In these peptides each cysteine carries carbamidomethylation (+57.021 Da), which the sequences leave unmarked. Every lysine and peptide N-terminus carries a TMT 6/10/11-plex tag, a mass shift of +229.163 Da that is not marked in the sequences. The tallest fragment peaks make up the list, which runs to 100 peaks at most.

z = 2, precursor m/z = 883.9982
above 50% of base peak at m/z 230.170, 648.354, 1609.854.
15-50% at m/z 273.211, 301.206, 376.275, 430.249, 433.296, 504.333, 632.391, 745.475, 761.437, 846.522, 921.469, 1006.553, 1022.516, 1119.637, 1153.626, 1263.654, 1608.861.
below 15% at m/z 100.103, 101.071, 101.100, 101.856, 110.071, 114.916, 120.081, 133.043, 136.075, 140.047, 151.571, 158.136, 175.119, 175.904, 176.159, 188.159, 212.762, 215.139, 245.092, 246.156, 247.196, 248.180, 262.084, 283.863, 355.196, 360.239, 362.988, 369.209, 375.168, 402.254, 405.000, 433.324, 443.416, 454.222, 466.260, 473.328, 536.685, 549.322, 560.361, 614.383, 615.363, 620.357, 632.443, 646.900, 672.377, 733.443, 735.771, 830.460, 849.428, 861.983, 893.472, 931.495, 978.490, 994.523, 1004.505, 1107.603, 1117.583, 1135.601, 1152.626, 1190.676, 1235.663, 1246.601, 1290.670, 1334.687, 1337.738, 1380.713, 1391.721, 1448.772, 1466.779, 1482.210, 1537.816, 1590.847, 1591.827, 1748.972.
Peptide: AEFALCTLQAGK
Conf.: near certain, 99%
Precursor mass error: +0.9 ppm; Bonds covered: 11 of 11; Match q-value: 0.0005; Protein: Nucleoplasmin-like domain-containing protein (NEMVEDRAFT_v1g91958, A7RSF1); Residues: 7-18; Protein's organism: Nematostella vectensis; Residues whose order the peaks leave open: none
Matched peaks: y1 +K at 376.275 | y2 +G at 433.296 | y3 +A at 504.333 | y4 +Q at 632.391 | y5 +L at 745.475 | y6 +T at 846.522 | y7 +C at 1006.553 | y8 +L at 1119.637 | y9 +A at 1190.676 | y10 +F at 1337.738 | y11 +E at 1466.779 | b1 +A at 301.206 | b2 +E at 430.249 | b4 +FA at 648.354 | b5 +L at 761.437 | b6 +C at 921.469 | b7 +T at 1022.516 | b8 +L at 1135.601 | b9 +Q at 1263.654 | b10 +A at 1334.687 | b11 +G at 1391.721 | y4-H2O at 614.383 | y4-NH3 at 615.363 | y11-H2O at 1448.772 | b7-H2O at 1004.505 | b8-H2O at 1117.583 | a1 at 273.211 | a2 at 402.254 | a3 at 549.322 | a4 at 620.357 | a5 at 733.443 | a6 at 893.472 | a7 at 994.523 | a8 at 1107.603 | a9 at 1235.663 | int. TL at 215.139 | int. CT at 262.084 | int. LCT at 375.168 | imm(Q) at 101.071 | imm(F) at 120.081 | imm(C(cam)) at 133.043 | whole tag at 230.170

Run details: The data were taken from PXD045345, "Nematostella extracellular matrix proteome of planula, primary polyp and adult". The specimen is from Nematostella vectensis. Sample conditions: material: decellularized mesoglea (extracellular matrix). The digest was prepared with trypsin. Acquired on Q Exactive.